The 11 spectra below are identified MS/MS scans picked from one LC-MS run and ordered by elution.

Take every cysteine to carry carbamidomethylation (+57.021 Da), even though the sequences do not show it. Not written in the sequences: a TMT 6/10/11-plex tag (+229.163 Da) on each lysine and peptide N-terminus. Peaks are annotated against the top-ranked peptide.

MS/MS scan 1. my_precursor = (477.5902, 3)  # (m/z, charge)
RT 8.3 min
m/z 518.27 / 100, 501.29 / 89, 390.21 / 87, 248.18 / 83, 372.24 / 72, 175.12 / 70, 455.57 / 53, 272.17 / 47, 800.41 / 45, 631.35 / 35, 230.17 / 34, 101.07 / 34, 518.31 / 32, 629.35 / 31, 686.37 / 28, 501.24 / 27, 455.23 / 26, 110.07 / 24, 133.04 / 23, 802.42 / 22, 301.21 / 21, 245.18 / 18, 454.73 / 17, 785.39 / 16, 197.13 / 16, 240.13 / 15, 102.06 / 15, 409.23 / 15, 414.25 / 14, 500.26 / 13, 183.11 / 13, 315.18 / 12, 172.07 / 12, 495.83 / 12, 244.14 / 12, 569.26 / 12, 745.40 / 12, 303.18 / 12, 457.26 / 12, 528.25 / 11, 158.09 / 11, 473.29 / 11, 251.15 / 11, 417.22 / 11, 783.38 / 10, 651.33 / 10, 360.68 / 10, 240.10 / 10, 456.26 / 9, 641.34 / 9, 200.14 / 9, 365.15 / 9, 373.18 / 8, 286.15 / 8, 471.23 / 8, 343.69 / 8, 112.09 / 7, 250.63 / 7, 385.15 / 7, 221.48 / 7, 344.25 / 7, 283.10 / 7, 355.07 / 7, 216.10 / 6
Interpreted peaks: y1 at 175.12, y2 at 303.18, y3 at 390.21, y4 at 518.27, y5 at 631.35, y6 at 745.40, y7 at 802.42, b1 at 301.21, b2 at 372.24, b3 at 501.29, b4 at 629.35, b5 at 686.37, b6 at 800.41, y1-17 at 158.09, y2-17 at 286.15, y3-17 at 373.18, y4-18 at 500.26, y4-17 at 501.24, y4-18^2 at 250.63, y7-17 at 785.39, b6-17 at 783.38, a2 at 344.25, a3 at 473.29, internal GN at 172.07, internal QS at 216.10, Imm-Q at 101.07, Imm-E at 102.06, Imm-R-17 at 112.09, whole tag at 230.17
Best hit: AAEQGNIQSQR (99%)
Calculated monoisotopic mass: 1429.7476 Da | Precursor mass error: +0.8 ppm | Bond coverage: 10 of 10 | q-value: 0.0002 | Residues the ladder does not order: none

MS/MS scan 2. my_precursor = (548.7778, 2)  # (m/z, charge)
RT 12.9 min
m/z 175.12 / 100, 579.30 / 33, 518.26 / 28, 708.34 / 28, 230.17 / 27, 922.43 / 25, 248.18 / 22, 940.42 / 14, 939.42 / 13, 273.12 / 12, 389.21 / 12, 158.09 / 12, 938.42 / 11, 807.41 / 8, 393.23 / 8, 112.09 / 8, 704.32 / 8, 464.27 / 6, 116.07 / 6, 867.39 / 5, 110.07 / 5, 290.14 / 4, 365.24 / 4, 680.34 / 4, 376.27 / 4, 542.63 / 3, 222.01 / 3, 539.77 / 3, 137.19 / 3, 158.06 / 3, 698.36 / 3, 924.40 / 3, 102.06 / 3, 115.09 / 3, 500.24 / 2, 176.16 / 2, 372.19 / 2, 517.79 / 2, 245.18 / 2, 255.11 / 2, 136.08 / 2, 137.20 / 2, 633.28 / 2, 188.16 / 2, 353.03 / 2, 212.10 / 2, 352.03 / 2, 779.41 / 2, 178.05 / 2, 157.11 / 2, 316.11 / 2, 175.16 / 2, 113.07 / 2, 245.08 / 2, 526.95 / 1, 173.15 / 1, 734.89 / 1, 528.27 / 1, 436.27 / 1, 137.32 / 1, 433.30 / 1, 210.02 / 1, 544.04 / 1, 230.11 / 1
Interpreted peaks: y1 at 175.12, y2 at 290.14, y3 at 389.21, y4 at 518.26, y5 at 633.28, y6 at 704.32, b1 at 393.23, b2 at 464.27, b3 at 579.30, b4 at 708.34, b5 at 807.41, b6 at 922.43, y1-18 at 157.11, y1-17 at 158.09, y2-17 at 273.12, y3-17 at 372.19, y4-18 at 500.24, a1 at 365.24, a2 at 436.27, a4 at 680.34, a5 at 779.41, internal DE at 245.08, internal ADE at 316.11, Imm-E at 102.06, Imm-R-17 at 112.09, Imm-Y at 136.08, whole tag at 230.17
Best hit: YADEVDR (99%)
Calculated monoisotopic mass: 1095.5399 Da | Precursor mass error: +1.0 ppm | Bond coverage: 6 of 6 | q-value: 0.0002 | Residues the ladder does not order: none

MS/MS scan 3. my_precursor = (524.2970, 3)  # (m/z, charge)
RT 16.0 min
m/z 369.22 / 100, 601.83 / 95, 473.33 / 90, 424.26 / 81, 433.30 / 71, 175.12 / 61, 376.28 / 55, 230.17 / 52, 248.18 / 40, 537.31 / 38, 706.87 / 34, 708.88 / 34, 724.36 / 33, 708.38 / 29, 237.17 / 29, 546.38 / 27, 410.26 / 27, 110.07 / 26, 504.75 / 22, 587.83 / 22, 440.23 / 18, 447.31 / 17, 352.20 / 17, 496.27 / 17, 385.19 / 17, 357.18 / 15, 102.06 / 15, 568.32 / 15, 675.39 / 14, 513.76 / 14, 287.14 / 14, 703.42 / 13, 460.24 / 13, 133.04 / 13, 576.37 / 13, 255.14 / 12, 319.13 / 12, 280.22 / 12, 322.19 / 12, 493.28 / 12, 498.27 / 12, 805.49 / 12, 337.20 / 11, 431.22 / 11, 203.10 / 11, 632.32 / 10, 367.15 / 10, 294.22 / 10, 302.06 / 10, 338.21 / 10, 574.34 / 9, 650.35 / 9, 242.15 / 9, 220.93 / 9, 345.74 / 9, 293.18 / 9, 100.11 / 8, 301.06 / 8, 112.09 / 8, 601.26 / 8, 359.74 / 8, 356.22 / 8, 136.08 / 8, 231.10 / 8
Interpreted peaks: y1 at 175.12, y3 at 369.22, y4 at 498.27, y6 at 724.36, b1^2 at 294.22, b2^2 at 359.74, b3^2 at 424.26, b5^2 at 537.31, b6^2 at 601.83, b7^2 at 650.35, y2-17 at 255.14, y3-17 at 352.20, Imm-E at 102.06, Imm-R-17 at 112.09, whole tag at 230.17
Best hit: KMEPEEPPR (99%)
Calculated monoisotopic mass: 1569.8591 Da | Precursor mass error: +6.4 ppm | Bond coverage: 7 of 8 | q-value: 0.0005 | Residues the ladder does not order: P4-E5

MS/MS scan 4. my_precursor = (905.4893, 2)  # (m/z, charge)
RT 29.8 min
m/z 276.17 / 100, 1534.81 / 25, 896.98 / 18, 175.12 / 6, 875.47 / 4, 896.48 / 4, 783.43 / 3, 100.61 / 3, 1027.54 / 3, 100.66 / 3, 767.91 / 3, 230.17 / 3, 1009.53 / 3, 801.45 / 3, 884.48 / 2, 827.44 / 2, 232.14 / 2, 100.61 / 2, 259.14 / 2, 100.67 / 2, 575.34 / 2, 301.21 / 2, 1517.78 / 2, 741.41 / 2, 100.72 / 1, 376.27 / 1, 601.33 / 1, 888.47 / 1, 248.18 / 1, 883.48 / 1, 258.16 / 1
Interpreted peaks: y1 at 175.12, y2 at 276.17, y5 at 601.33, y7 at 801.45, y9 at 1027.54, b1 at 301.21, b4 at 783.43, b6 at 1009.53, b11 at 1534.81, b11^2 at 767.91, y2-18 at 258.16, y2-17 at 259.14, b11-17 at 1517.78, parent-18^2 at 896.48, parent-17^2 at 896.98, whole tag at 230.17
Best hit: AYYRPESLPLDTR (99%)
Calculated monoisotopic mass: 1808.9624 Da | Precursor mass error: +0.9 ppm | Bond coverage: 6 of 12 | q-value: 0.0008 | Residues the ladder does not order: Y2-R4, P5-E6, S7-L8, P9-D11

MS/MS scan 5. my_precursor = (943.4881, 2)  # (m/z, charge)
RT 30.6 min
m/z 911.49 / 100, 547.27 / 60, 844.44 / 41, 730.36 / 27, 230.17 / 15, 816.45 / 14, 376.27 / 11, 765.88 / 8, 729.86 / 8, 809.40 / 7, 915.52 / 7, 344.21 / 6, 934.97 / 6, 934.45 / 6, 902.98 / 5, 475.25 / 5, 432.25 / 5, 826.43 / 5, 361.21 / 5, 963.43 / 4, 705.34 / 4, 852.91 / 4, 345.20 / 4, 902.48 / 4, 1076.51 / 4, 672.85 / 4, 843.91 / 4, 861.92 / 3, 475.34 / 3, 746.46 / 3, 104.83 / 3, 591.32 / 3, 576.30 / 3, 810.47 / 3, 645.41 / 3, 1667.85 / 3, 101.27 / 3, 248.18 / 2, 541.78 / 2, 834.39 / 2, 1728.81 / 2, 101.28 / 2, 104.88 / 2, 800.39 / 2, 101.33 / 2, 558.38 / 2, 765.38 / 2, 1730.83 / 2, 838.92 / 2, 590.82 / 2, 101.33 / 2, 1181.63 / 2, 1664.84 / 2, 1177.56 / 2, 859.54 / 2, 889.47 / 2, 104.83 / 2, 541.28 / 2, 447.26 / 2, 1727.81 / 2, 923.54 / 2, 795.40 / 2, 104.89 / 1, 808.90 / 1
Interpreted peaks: y1 at 376.27, y2 at 475.34, y5 at 810.47, y6 at 923.54, y8 at 1181.63, y8^2 at 591.32, b1 at 344.21, b2 at 475.25, b3 at 576.30, b4 at 705.34, b5 at 834.39, b6 at 963.43, b7 at 1076.51, b8 at 1177.56, y3-64 at 558.38, y4-64 at 645.41, y5-64 at 746.46, y6-64 at 859.54, a2 at 447.26, parent-64^2 at 911.49, parent-17^2 at 934.97, whole tag at 230.17
Best hit: NMTEEEITSM[+15.9949]VK (90%)
Calculated monoisotopic mass: 1884.9578 Da | Precursor mass error: +2.0 ppm | Bond coverage: 10 of 11 | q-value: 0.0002 | Residues the ladder does not order: S9-M10

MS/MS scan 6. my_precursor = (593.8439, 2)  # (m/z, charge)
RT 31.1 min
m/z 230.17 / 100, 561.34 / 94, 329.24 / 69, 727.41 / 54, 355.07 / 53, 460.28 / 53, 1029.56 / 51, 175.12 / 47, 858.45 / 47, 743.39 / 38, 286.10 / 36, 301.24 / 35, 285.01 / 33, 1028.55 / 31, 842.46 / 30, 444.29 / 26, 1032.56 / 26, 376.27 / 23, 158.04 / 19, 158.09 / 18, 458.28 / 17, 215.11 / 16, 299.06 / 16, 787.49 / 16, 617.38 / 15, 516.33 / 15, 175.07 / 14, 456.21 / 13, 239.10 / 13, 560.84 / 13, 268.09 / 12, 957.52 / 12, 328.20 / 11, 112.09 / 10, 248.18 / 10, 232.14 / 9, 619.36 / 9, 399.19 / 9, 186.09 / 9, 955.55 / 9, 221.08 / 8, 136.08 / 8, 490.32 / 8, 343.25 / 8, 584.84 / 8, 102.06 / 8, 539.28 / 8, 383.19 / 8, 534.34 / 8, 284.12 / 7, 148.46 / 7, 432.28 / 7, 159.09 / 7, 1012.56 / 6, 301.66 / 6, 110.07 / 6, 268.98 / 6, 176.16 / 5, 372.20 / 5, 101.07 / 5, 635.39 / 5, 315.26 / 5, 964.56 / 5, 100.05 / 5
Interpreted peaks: y1 at 175.12, y2 at 232.14, y4 at 444.29, y7 at 727.41, y8 at 858.45, b1 at 329.24, b2 at 460.28, b5 at 743.39, b6 at 842.46, b7 at 955.55, y1-17 at 158.09, y2-17 at 215.11, y3-17 at 328.20, a1 at 301.24, a2 at 432.28, parent-18^2 at 584.84, internal PGE at 284.12, internal PGEV at 383.19, Imm-E at 102.06, Imm-R-17 at 112.09, whole tag at 230.17
Best hit: VMPGEVIGR (99%)
Calculated monoisotopic mass: 1185.6743 Da | Precursor mass error: -0.9 ppm | Bond coverage: 6 of 8 | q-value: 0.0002 | Residues the ladder does not order: P3-E5

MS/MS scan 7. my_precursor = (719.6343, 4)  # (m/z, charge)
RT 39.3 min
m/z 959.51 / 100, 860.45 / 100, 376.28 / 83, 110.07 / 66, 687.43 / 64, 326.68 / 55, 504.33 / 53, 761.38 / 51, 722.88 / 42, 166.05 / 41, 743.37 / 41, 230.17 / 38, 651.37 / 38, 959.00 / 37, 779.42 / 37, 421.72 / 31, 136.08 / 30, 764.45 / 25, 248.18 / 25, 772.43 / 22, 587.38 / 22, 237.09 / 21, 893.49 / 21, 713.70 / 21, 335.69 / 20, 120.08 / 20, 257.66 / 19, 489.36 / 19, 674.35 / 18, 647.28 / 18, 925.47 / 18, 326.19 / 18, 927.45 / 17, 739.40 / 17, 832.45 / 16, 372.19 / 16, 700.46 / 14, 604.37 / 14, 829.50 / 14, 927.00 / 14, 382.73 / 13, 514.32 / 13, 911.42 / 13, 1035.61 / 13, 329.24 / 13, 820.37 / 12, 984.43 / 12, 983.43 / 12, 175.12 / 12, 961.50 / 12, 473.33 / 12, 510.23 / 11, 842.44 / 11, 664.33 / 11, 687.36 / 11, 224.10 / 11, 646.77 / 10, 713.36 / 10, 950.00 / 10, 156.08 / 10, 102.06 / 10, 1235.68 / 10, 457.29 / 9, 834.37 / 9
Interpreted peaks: y1 at 376.28, y2 at 504.33, y3 at 651.37, y3^2 at 326.19, y4 at 764.45, y4^2 at 382.73, y5 at 893.49, y8 at 1235.68, y16^2 at 959.00, b2 at 457.29, b3 at 514.32, b4 at 674.35, b5 at 761.38, b6 at 860.45, b7 at 959.51, y4-64 at 700.46, y5-64 at 829.50, y16-64^2 at 927.00, y16-18^2 at 950.00, b5-18 at 743.37, b6-18 at 842.44, a6 at 832.45, internal PSGPGN at 510.23, Imm-E at 102.06, whole tag at 230.17
Best hit: NLGCSVVPSGPGNTATQIEIM[+15.9949]QK (99%)
Calculated monoisotopic mass: 2874.4985 Da | Precursor mass error: +3.3 ppm | Bond coverage: 12 of 22 | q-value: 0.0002 | Residues the ladder does not order: N1-L2, P8-A15, T16-I18

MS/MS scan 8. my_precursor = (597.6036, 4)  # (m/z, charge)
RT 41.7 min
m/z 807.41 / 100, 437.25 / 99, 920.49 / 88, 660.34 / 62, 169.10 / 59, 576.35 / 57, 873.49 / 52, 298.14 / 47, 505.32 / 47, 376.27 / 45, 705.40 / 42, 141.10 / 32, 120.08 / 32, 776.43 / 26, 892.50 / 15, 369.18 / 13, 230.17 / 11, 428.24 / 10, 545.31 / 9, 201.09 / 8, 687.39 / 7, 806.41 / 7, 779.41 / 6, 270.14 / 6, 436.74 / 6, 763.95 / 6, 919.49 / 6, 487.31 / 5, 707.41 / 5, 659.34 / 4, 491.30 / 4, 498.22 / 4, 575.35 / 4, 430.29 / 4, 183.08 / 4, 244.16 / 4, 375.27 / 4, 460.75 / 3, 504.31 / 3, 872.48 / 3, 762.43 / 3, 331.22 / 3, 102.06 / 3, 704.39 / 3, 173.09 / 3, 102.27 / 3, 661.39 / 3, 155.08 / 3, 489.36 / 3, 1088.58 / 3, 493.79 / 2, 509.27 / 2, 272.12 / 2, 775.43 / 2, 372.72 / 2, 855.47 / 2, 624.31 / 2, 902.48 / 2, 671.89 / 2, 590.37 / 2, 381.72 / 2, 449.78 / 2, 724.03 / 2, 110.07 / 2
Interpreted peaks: y1 at 376.27, y2 at 489.36, y7^2 at 671.89, y8^2 at 707.41, y9^2 at 763.95, b4 at 661.39, b5 at 762.43, Imm-E at 102.06, Imm-H at 110.07, Imm-F at 120.08, whole tag at 230.17
Best hit: FGLNTVLADDKHELK (90%)
Calculated monoisotopic mass: 2386.3829 Da | Precursor mass error: +1.0 ppm | Bond coverage: 7 of 14 | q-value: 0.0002 | Residues the ladder does not order: F1-N4, D9-E13

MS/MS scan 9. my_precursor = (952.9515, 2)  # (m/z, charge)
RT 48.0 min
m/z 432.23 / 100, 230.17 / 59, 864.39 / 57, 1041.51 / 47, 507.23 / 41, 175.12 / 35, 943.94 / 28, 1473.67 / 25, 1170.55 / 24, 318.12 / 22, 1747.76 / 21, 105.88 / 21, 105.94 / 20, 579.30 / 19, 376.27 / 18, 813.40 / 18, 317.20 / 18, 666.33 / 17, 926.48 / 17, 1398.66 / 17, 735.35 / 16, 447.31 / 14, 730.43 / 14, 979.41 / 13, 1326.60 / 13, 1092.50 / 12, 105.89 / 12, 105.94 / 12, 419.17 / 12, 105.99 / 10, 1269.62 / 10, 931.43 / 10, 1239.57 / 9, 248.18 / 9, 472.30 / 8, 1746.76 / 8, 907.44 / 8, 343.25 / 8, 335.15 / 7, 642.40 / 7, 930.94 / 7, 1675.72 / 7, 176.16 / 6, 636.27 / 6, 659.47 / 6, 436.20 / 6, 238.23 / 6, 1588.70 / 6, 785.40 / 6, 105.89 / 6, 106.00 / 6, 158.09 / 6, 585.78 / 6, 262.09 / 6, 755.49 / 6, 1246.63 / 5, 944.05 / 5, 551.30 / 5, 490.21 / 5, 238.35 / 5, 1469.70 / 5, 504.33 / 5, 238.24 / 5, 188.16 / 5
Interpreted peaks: y1 at 175.12, y2 at 335.15, y3 at 436.20, y4 at 507.23, y5 at 636.27, y6 at 735.35, y7 at 864.39, y8 at 979.41, y8^2 at 490.21, y9 at 1092.50, y10 at 1239.57, y11 at 1326.60, y12 at 1473.67, y13 at 1588.70, b1 at 317.20, b2 at 432.23, b3 at 579.30, b4 at 666.33, b5 at 813.40, b6 at 926.48, b7 at 1041.51, b8 at 1170.55, b9 at 1269.62, b10 at 1398.66, b11 at 1469.70, y1-17 at 158.09, y2-17 at 318.12, y3-17 at 419.17, a3 at 551.30, a5 at 785.40, parent-18^2 at 943.94, internal TC at 262.09, whole tag at 230.17
Best hit: SDFSFLDEVEATCR (99%)
Calculated monoisotopic mass: 1903.8825 Da | Precursor mass error: +3.1 ppm | Bond coverage: 13 of 13 | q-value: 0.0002 | Residues the ladder does not order: none

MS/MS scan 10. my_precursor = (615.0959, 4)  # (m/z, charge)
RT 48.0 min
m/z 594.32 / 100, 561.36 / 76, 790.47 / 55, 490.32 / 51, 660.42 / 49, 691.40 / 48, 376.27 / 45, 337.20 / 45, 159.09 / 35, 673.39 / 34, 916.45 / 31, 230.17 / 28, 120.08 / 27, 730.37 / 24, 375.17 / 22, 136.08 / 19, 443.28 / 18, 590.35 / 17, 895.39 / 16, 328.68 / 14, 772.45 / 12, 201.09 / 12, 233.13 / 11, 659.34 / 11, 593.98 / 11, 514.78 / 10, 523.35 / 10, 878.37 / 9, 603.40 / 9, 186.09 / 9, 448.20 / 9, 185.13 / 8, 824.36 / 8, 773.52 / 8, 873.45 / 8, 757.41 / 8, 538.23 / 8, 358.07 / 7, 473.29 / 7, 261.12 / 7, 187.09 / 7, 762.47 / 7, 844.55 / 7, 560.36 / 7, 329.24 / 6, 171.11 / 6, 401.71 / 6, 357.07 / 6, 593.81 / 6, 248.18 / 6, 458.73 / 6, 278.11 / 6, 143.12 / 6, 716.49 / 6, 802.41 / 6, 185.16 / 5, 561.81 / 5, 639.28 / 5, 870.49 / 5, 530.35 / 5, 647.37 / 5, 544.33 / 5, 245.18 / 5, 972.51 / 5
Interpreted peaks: y1 at 376.27, y2 at 490.32, y3 at 561.36, y4 at 660.42, y6 at 844.55, y10^2 at 647.37, b1 at 329.24, b2 at 443.28, b3 at 590.35, b4 at 691.40, b5 at 790.47, y2-17 at 473.29, y3-17 at 544.33, b4-18 at 673.39, b5-18 at 772.45, b6-17 at 870.49, a5 at 762.47, internal VA-28 at 143.12, internal VA at 171.11, internal AI at 185.13, internal GQ at 186.09, internal PY-28 at 233.13, internal PY at 261.12, internal YN at 278.11, internal PYN at 375.17, internal PYNY at 538.23, internal PYNYT at 639.28, Imm-F at 120.08, Imm-Y at 136.08, whole tag at 230.17
Best hit: VNFTVPYNYTGQAIVANK (99%)
Calculated monoisotopic mass: 2456.3469 Da | Precursor mass error: +3.1 ppm | Bond coverage: 11 of 17 | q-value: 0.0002 | Residues the ladder does not order: P6-N8, Y9-Q12, A13-I14

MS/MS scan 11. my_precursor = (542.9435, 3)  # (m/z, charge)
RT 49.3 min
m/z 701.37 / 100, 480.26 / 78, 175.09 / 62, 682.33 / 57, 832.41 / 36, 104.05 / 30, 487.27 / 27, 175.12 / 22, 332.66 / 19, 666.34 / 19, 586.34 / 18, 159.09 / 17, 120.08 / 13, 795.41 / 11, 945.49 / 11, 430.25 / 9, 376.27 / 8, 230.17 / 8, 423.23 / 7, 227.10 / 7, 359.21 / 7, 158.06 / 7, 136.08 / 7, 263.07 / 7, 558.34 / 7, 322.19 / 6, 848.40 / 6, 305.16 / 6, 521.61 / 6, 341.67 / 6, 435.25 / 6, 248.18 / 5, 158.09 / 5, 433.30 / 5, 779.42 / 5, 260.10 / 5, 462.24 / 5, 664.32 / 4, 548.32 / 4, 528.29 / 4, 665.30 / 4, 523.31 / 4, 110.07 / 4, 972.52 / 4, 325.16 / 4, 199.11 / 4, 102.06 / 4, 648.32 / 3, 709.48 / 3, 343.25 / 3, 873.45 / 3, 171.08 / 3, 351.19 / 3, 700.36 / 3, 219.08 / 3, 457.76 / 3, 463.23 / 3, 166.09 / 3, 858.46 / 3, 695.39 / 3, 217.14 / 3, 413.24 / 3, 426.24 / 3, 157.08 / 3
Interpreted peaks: y1 at 175.12, y2 at 322.19, y3 at 423.23, y4 at 480.26, y5 at 682.33, y5^2 at 341.67, y6 at 795.41, b1 at 359.21, b2 at 430.25, b3 at 487.27, b4 at 586.34, b5 at 701.37, b6 at 832.41, b7 at 945.49, y1-17 at 158.09, y2-17 at 305.16, y4-18 at 462.24, y4-17 at 463.23, y5-18 at 664.32, y5-17 at 665.30, y5-18^2 at 332.66, a4 at 558.34, internal W[+15.9949]G at 260.10, Imm-E at 102.06, Imm-M at 104.05, Imm-F at 120.08, Imm-W at 159.09, whole tag at 230.17
Best hit: EAGVDMLW[+15.9949]GTFR (85%) or EAGVDM[+15.9949]LWGTFR (15%)
Positional isomers that this scan does not fully resolve.
Calculated monoisotopic mass: 1625.8075 Da | Precursor mass error: +0.7 ppm | Bond coverage: 11 of 11 | Residues the ladder does not order: none

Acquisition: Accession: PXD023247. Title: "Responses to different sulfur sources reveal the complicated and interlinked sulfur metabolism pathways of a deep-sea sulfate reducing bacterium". organism=Oceanidesulfovibrio marinus. Conditions of this sample: run type: fraction series; strain: CS1; material: cells. Digestion: trypsin. How were the spectra acquired? On Q Exactive Plus, using HCD.